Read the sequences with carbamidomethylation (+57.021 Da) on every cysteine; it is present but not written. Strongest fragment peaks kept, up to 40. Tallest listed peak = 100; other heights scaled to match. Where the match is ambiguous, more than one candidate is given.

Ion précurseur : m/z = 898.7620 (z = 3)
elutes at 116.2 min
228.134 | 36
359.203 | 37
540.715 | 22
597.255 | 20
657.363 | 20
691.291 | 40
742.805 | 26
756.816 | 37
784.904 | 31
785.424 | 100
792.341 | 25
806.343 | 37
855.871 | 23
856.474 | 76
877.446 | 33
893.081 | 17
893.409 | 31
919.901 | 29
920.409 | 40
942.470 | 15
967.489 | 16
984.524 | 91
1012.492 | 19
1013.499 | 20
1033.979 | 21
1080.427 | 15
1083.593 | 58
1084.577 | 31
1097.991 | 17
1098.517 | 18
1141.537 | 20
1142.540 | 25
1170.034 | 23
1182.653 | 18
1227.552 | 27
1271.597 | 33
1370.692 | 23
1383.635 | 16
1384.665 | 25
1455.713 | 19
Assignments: y_8 (785.424), y_10 (984.524), y_9 (856.474), y_11 (1083.593), y_3 (359.203), y_4-NH3^2 (228.134), parent-NH3^3 iso1 (893.409), y_23^2 (1170.034), y_20^2 (1033.979), y_6 (657.363), y_22^2 (1141.537), y_12 (1182.653), parent-NH3^3 (893.081), y_10-NH3 (967.489), b_11 (1080.427)
ID: AGINGSQADEVIMGMVVQAGAGQIPSR with a calcium ion in place of two protons (+37.947 Da); the site is not settled
Estimated confidence: 40%
Precursor neutral mass: 2693.264 Da

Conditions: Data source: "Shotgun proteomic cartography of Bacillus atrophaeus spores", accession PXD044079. This one is from Bacillus atrophaeus ATCC 9372. Protease used: trypsin. The mass spectrometer was Q Exactive HF.